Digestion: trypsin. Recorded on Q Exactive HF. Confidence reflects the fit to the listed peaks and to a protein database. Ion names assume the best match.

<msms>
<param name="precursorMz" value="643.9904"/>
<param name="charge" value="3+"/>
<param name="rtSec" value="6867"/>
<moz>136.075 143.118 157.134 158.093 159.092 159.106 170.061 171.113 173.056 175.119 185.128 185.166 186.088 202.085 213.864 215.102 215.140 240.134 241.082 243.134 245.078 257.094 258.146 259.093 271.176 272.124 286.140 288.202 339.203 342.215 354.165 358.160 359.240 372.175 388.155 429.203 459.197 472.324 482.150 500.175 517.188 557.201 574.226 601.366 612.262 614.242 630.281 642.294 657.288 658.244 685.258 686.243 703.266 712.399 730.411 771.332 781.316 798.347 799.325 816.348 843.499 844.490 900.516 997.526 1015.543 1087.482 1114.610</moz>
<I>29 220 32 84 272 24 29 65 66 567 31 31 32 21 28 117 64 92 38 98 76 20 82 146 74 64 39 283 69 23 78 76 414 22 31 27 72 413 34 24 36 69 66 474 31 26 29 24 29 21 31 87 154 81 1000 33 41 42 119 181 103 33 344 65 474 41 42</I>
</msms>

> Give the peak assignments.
{"143.118": "int. GI-CO", "157.134": "int. LA-CO", "158.093": "y1-NH3", "159.092": "imm. W", "171.113": "int. GI", "173.056": "int. DG", "175.119": "y1", "185.128": "int. LA", "186.088": "int. NA", "215.102": "int. VD", "215.140": "int. EL-CO", "241.082": "int. EE-H2O", "243.134": "int. EL", "245.078": "int. DE", "259.093": "int. EE", "271.176": "y2-NH3", "272.124": "int. VDG", "286.140": "int. DGI", "288.202": "y2", "342.215": "y3-NH3", "354.165": "int. IEE-H2O", "358.160": "int. DEL", "359.240": "y3", "372.175": "int. IEE", "459.197": "b4", "472.324": "y4", "557.201": "b5-NH3", "574.226": "b5", "601.366": "y5", "685.258": "b6-H2O", "686.243": "b6-NH3", "703.266": "b6", "712.399": "y6-H2O", "730.411": "y6", "798.347": "b7-H2O", "799.325": "b7-NH3", "816.348": "b7", "843.499": "y7", "900.516": "y8", "997.526": "y9-H2O", "1015.543": "y9", "1114.610": "y10"}

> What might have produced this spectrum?
WSNADELVDGIEELAIR - 99%